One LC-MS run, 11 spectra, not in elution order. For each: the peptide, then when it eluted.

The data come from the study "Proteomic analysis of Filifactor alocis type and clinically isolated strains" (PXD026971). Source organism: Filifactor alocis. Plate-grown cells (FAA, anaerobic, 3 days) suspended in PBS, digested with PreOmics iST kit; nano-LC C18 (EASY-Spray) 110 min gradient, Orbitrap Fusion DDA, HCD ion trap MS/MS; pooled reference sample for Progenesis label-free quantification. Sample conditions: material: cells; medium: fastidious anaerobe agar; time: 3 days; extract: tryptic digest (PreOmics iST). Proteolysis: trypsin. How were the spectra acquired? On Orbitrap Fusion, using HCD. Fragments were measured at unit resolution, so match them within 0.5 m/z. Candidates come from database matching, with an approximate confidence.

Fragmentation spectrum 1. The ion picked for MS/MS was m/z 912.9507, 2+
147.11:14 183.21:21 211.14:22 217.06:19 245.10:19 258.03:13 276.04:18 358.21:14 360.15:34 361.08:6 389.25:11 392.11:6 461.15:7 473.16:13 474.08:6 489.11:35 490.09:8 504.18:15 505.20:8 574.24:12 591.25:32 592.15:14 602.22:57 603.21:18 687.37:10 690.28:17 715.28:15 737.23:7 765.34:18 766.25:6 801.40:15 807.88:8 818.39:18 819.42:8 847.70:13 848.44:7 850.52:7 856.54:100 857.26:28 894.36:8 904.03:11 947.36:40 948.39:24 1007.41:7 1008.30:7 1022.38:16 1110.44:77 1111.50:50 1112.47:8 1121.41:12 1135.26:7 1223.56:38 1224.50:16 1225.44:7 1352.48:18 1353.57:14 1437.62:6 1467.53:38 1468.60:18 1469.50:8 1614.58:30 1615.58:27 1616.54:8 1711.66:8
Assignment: IPFDELYEQVSDLEK - 99%
Fragment ions: y1+ at 147.11, a2+ at 183.21, b2+ at 211.14, y2-H2O+ at 258.03, y2+ at 276.04, b3+ at 358.21, y3+ at 389.25, b4+ at 473.16, y4+ at 504.18, a5+ or y5-NH3+ at 574.24, y5+ at 591.25, y5+ M+1 at 592.15, b5+ at 602.22, b5+ M+1 at 603.21, a6+ at 687.37, y6+ at 690.28, b6+ at 715.28, y7-NH3+ at 801.40, y13++ at 807.88, y7+ at 818.39, y7+ M+1 at 819.42, y14++ at 856.54, precursor-H2O++ at 904.03, y8+ at 947.36, y8+ M+1 at 948.39, b8+ at 1007.41, y9+ at 1110.44, y9+ M+1 at 1111.50, y10+ at 1223.56, y10+ M+1 at 1224.50, y11+ at 1352.48, y11+ M+1 at 1353.57, y12+ at 1467.53, y12+ M+1 at 1468.60, y13+ at 1614.58, y13+ M+1 at 1615.58, y14+ at 1711.66
Recorded at 96.5 min

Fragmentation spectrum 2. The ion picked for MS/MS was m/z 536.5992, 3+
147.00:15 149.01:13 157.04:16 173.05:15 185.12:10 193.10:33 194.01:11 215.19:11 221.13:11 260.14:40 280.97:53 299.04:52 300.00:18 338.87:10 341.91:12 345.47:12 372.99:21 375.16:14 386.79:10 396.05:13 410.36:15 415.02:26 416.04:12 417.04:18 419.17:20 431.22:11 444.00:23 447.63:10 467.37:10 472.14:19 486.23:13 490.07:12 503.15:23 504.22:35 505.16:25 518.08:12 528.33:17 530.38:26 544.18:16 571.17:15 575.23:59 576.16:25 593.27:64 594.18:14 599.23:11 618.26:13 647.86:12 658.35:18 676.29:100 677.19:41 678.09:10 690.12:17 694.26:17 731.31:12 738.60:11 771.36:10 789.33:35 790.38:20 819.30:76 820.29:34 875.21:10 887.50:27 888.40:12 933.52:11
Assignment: GYKEDPELTAEDLK - 99%
Fragment ions: y1+ at 147.00, a2+ at 193.10, b2+ at 221.13, y2+ at 260.14, y6++ at 338.87, y3+ at 375.16, b7++ at 410.36, y4-H2O+ at 486.23, y4+ at 504.22, y5+ at 575.23, b5+ at 593.27, b5+ M+1 at 594.18, y6+ at 676.29, y6+ M+1 at 677.19, y12++ at 694.26, b13++ at 731.31, y7+ at 789.33, y7+ M+1 at 790.38, b7+ at 819.30, b7+ M+1 at 820.29
Recorded at 48.1 min

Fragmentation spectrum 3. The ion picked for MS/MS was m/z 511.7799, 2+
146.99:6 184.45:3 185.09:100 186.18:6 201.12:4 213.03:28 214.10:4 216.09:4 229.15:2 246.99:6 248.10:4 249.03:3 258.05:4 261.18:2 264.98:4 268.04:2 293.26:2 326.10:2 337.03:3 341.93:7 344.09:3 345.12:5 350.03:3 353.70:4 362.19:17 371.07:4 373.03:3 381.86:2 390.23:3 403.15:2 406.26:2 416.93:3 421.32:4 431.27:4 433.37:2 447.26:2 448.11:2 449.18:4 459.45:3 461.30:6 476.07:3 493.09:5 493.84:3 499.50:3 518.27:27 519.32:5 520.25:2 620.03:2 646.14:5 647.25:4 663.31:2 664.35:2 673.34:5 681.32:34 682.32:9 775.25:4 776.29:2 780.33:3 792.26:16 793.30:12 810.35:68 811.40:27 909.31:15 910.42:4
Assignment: LVEYGVNTK - 99%
Fragment ions: y1+ at 146.99, a2+ at 185.09, b2+ at 213.03, y3-H2O+ at 344.09, y3-NH3+ at 345.12, y3+ at 362.19, y4+ at 461.30, y5+ at 518.27, y5+ M+1 at 519.32, y6-H2O+ at 663.31, y6-NH3+ at 664.35, y6+ at 681.32, y6+ M+1 at 682.32, b7+ at 775.25, b7+ M+1 at 776.29, y7-H2O+ at 792.26, y7+ at 810.35, y7+ M+1 at 811.40, y8+ at 909.31, y8+ M+1 at 910.42
Recorded at 39.0 min

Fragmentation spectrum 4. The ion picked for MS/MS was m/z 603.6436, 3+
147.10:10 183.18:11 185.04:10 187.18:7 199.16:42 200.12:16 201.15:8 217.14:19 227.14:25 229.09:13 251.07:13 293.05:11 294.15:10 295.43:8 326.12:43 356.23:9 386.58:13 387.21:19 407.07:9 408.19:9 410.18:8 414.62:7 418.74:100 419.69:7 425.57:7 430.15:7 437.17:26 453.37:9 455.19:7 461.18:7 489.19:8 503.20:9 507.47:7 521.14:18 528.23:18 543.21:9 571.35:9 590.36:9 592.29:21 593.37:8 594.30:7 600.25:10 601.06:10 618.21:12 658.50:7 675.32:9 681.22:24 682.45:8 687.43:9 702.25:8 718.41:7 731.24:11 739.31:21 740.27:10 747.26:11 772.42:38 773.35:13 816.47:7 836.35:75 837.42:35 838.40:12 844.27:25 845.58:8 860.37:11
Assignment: LIEPLDYEPFANLM(+15.99)K - 99%
Fragment ions: y1+ at 147.10, a2+ at 199.16, b2+ at 227.14, b3+ at 356.23, y3+ at 407.07, y7++ at 418.74, y4-H2O+ at 503.20, y4+ at 521.14, y5+ at 592.29, y5+ M+1 at 593.37, b10-H2O++ at 600.25, b6+ at 681.22, y12-H2O++ at 718.41, y6+ at 739.31, y6+ M+1 at 740.27, y7+ at 836.35, y7+ M+1 at 837.42, b7+ at 844.27
Recorded at 91.4 min

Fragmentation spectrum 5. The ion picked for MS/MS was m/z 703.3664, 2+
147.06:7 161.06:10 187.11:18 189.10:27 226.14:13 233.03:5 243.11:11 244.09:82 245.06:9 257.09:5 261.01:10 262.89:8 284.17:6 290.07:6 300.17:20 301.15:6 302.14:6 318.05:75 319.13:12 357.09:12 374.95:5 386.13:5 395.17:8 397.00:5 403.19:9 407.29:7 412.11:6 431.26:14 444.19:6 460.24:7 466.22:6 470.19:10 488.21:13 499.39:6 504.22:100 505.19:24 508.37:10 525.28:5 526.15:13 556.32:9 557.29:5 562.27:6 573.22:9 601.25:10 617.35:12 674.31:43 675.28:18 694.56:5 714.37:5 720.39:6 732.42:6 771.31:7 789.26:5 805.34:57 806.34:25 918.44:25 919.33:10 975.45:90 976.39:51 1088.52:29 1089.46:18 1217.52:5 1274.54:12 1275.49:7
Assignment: MGELGLMGIPYPK - 99%
Fragment ions: y1+ at 147.06, a2+ at 161.06, b2+ at 189.10, y2-H2O+ at 226.14, y2+ at 244.09, a3+ at 290.07, b3+ at 318.05, y7++ or a4+ at 403.19, y3+ at 407.29, b4+ at 431.26, a5+ at 460.24, b5-H2O+ at 470.19, b5+ or y9++ at 488.21, y4+ at 504.22, y4+ M+1 at 505.19, a6+ at 573.22, b6+ at 601.25, y5+ at 617.35, y6+ at 674.31, y6+ M+1 at 675.28, b7-H2O+ at 714.37, b7+ at 732.42, b8-H2O+ at 771.31, b8+ at 789.26, y7+ at 805.34, y7+ M+1 at 806.34, y8+ at 918.44, y8+ M+1 at 919.33, y9+ at 975.45, y9+ M+1 at 976.39, y10+ at 1088.52, y10+ M+1 at 1089.46, y11+ at 1217.52, y12+ at 1274.54, y12+ M+1 at 1275.49
Recorded at 86.1 min

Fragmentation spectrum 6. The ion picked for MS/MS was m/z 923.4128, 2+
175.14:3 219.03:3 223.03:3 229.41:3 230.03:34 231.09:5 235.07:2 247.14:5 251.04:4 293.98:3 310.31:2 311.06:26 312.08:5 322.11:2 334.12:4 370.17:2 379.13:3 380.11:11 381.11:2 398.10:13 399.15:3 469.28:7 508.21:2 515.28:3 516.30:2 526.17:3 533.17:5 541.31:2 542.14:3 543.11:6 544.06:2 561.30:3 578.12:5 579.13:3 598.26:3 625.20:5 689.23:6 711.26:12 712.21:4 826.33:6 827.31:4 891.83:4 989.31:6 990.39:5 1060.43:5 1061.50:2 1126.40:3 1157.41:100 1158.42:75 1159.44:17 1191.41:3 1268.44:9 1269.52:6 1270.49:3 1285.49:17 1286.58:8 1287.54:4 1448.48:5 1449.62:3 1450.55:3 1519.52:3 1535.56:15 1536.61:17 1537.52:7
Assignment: YM(+15.99)SYQPAYDLEFFR - 99%
Fragment ions: y1+ at 175.14, b2+ at 311.06, y2+ at 322.11, a3+ at 370.17, b3-H2O+ at 380.11, b3-H2O+ M+1 at 381.11, b3+ at 398.10, b3+ M+1 at 399.15, y3+ at 469.28, a4+ at 533.17, b4-H2O+ at 543.11, b4-H2O+ M+1 at 544.06, y4+ at 598.26, b5+ at 689.23, y5+ at 711.26, y5+ M+1 at 712.21, y6+ at 826.33, y6+ M+1 at 827.31, y7+ at 989.31, y7+ M+1 at 990.39, y8+ at 1060.43, y8+ M+1 at 1061.50, y9+ at 1157.41, y9+ M+1 at 1158.42, y10-NH3+ at 1268.44, y10-NH3+ M+1 at 1269.52, y10+ at 1285.49, y10+ M+1 at 1286.58, y11+ at 1448.48, y11+ M+1 at 1449.62, y12+ at 1535.56, y12+ M+1 at 1536.61
Recorded at 86.7 min

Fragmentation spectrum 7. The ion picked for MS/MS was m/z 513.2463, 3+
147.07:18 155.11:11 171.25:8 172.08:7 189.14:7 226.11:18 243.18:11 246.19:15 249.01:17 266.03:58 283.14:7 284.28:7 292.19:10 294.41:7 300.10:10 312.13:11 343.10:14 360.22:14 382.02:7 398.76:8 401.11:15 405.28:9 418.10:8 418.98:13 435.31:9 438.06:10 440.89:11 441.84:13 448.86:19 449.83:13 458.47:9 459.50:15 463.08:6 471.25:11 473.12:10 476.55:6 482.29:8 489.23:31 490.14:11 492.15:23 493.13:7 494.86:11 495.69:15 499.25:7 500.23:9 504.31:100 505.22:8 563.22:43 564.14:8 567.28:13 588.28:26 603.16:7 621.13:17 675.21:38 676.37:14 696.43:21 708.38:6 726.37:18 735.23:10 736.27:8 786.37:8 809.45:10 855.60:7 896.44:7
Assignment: HQPEENQSVENVK - 99%
Fragment ions: y1+ at 147.07, y2+ at 246.19, b2-NH3+ at 249.01, b2+ at 266.03, y3-NH3+ at 343.10, y3+ at 360.22, y8++ at 459.50, y4-H2O+ at 471.25, y4+ at 489.23, y4+ M+1 at 490.14, b4+ at 492.15, b4+ M+1 at 493.13, y5+ at 588.28, b5-H2O+ at 603.16, b5+ at 621.13, y6+ at 675.21, y6+ M+1 at 676.37, b12++ at 696.43, b6+ at 735.23, y7-NH3+ at 786.37
Recorded at 21.4 min

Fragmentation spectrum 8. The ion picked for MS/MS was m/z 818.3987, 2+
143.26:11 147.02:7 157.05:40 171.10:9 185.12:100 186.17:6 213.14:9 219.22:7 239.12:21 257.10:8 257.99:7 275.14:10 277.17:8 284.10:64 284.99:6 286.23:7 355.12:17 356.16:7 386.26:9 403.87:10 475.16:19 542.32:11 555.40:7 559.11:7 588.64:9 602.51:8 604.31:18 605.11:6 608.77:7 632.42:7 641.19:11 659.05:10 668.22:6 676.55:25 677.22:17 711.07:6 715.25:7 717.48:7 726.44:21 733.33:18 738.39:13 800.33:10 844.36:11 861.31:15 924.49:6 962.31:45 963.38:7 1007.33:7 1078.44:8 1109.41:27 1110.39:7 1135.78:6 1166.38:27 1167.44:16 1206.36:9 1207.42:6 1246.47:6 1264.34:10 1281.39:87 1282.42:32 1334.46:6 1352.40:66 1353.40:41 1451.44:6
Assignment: ALVADGFTQEEAEQK - 99%
Fragment ions: y1+ at 147.02, a2+ at 157.05, b2+ at 185.12, y2-H2O+ at 257.10, y2+ at 275.14, b3+ at 284.10, b4+ at 355.12, y3-H2O+ at 386.26, y3+ at 403.87, y4+ at 475.16, y9++ at 555.40, y5+ at 604.31, y11-H2O++ at 632.42, y11++ at 641.19, y12++ at 677.22, y6-H2O+ at 715.25, y13-H2O++ at 717.48, y13++ at 726.44, y6+ at 733.33, y7-NH3+ at 844.36, y7+ at 861.31, y8+ at 962.31, y8+ M+1 at 963.38, y9+ at 1109.41, y9+ M+1 at 1110.39, y10+ at 1166.38, y10+ M+1 at 1167.44, y11-NH3+ at 1264.34, y11+ at 1281.39, y11+ M+1 at 1282.42, y12-H2O+ at 1334.46, y12+ at 1352.40, y12+ M+1 at 1353.40, y13+ at 1451.44
Recorded at 55.7 min

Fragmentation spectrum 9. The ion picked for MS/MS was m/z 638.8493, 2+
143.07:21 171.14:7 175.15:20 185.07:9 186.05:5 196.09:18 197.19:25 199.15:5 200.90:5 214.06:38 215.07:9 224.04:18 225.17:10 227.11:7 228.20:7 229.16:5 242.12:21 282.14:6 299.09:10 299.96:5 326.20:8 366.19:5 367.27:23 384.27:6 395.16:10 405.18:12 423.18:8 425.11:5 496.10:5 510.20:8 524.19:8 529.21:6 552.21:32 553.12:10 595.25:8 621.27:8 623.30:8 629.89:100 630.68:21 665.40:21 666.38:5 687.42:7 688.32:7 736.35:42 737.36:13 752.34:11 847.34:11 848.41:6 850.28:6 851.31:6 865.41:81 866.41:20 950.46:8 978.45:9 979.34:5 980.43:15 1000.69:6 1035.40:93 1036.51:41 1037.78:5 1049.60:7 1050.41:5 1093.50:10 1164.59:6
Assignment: QLGIEAIFTER - 99%
Fragment ions: y1+ at 175.15, a2+ at 214.06, b2-H2O+ at 224.04, b2+ at 242.12, b3-NH3+ at 282.14, b3+ at 299.09, a4+ at 384.27, b4-NH3+ at 395.16, y3+ at 405.18, b5-NH3+ at 524.19, y4+ at 552.21, y4+ M+1 at 553.12, b6-NH3+ at 595.25, precursor-H2O++ at 629.89, y5+ at 665.40, y5+ M+1 at 666.38, y6+ at 736.35, y6+ M+1 at 737.36, y7-H2O+ at 847.34, y7+ at 865.41, y7+ M+1 at 866.41, y8+ at 978.45, y8+ M+1 at 979.34, y9+ at 1035.40, y9+ M+1 at 1036.51
Recorded at 82.4 min

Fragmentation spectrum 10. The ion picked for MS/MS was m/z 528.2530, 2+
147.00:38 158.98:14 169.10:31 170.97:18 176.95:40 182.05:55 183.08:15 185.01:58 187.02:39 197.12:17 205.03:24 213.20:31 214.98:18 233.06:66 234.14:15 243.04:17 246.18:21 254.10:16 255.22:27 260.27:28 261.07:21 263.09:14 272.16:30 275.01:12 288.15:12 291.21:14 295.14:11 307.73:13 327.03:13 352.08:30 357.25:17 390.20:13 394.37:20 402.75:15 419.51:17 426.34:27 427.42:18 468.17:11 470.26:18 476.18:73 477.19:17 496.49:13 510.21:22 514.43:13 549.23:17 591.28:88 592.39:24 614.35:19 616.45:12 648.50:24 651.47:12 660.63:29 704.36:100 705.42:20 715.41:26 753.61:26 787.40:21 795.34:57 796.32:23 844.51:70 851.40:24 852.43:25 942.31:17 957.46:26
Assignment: GFM(+15.99)LDGFPR - 99%
Fragment ions: a2+ at 176.95, b2-H2O+ at 187.02, b2+ at 205.03, y2-H2O+ at 254.10, y2+ at 272.16, b3+ at 352.08, y7++ at 426.34, y4+ at 476.18, y4+ M+1 at 477.19, y5+ at 591.28, y5+ M+1 at 592.39, y6+ at 704.36, y6+ M+1 at 705.42, y7+ at 851.40
Recorded at 74.0 min

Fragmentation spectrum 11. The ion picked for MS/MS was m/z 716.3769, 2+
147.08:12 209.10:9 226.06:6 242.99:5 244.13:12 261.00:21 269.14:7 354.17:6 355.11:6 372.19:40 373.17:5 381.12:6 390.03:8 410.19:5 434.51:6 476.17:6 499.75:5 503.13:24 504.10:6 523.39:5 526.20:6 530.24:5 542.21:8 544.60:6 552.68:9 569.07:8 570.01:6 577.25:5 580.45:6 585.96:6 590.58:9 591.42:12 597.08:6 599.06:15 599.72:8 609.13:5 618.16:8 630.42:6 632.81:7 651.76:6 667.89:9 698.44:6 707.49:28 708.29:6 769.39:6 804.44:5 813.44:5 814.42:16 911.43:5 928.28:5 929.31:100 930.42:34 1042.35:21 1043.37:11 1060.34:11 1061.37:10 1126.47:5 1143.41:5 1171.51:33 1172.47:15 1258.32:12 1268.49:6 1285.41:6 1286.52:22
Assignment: ETIRQSVDIENK - 99%
Fragment ions: y1+ at 147.08, y2-H2O+ at 242.99, y2+ at 261.00, y3+ at 390.03, y4+ at 503.13, y4+ M+1 at 504.10, y9++ at 544.60, y5+ at 618.16, y11++ at 651.76, precursor-H2O++ at 707.49, b7+ at 814.42, b8-H2O+ at 911.43, b8+ at 929.31, b8+ M+1 at 930.42, b9+ at 1042.35, b9+ M+1 at 1043.37, b10+ at 1171.51, b10+ M+1 at 1172.47, b11-NH3+ at 1268.49, b11+ at 1285.41
Recorded at 35.6 min